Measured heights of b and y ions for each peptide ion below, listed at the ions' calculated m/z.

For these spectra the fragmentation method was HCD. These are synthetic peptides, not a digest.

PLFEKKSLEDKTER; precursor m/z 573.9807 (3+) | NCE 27
1) 175.119, 20 <y1>
2) 211.144, 30 <b2>
3) 405.209, 10 <y3>
4) 533.304, 20 <y4>
5) 536.805, 10 <b9++>
6) 553.296, 10 <y9++>
7) 594.319, 10 <b10++>
8) 617.344, 20 <y10++>
9) 648.331, 10 <y5>
10) 681.865, 20 <y11++>
11) 755.399, 100 <y12++>
12) 777.374, 10 <y6>
13) 811.941, 30 <y13++>
14) 977.490, 20 <y8>

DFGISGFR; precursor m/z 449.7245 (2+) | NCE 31
1) 175.119, 11 <y1>
2) 263.103, 21 <b2>
3) 320.124, 25 <b3>
4) 322.187, 1 <y2>
5) 379.209, 9 <y3>
6) 466.241, 56 <y4>
7) 579.325, 14 <y5>
8) 636.346, 100 <y6>
9) 783.415, 3 <y7>

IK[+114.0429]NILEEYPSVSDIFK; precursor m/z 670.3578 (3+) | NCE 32
1) 147.113, 7 <y1>
2) 204.136, 1 <y3++>
3) 294.181, 8 <y2>
4) 348.724, 2 <b5++>
5) 356.229, 4 <b2>
6) 407.265, 6 <y3>
7) 413.245, 5 <b6++>
8) 446.742, 49 <y8++>
9) 470.272, 7 <b3>
10) 477.766, 3 <b7++>
11) 522.292, 4 <y4>
12) 528.274, 5 <y9++>
13) 583.356, 24 <b4>
14) 609.324, 12 <y5>
15) 696.440, 17 <b5>
16) 708.393, 13 <y6>
17) 795.425, 31 <y7>
18) 825.483, 18 <b6>
19) 892.477, 100 <y8>
20) 954.525, 35 <b7>
21) 1055.541, 8 <y9>
22) 1117.589, 7 <b8>
23) 1184.583, 2 <y10>
24) 1313.626, 1 <y11>